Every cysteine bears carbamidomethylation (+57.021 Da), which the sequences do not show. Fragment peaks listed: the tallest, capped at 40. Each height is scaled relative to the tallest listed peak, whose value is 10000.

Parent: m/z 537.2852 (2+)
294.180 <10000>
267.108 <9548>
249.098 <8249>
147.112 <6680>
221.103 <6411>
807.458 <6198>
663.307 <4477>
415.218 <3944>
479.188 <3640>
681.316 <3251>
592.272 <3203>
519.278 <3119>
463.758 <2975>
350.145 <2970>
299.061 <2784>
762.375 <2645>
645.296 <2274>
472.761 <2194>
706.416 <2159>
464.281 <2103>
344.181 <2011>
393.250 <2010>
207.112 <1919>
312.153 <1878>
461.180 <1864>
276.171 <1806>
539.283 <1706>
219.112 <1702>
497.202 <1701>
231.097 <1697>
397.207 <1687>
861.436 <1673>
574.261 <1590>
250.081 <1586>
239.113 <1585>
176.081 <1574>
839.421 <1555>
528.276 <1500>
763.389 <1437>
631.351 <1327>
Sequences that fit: {"EHTEIAVFK": "very strong, 99%"}
Modified residues: none | Bond coverage: 8 of 8 | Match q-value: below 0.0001 | Organism: Bdellovibrio bacteriovorus | Observed mass: 1072.556 Da | Order not shown by the fragments: none
Peak assignments: 294.180 [y2], 267.108 [b2], 249.098 [b2-H2O], 147.112 [y1], 807.458 [y7], 663.307 [b6-H2O], 415.218 [int(TEIA)], 479.188 [b4-H2O], 681.316 [b6], 592.272 [b5-H2O], 463.758 [y8-H2O^2], 350.145 [b3-H2O], 762.375 [b7-H2O], 472.761 [y8^2], 706.416 [y6], 464.281 [y4], 344.181 [int(TEI)], 393.250 [y3], 276.171 [y2-H2O], 497.202 [b4], 231.097 [int(TE)], 239.113 [a2], 528.276 [p-H2O^2]

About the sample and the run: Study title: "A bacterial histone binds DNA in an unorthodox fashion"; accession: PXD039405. Recorded for this sample: organism: Bdellovibrio bacteriovorus; material: cells; extract: whole cell extract; method: Q Exactive, HCD, 120 min gradient. For digestion, trypsin was used. The fragmentation method was HCD.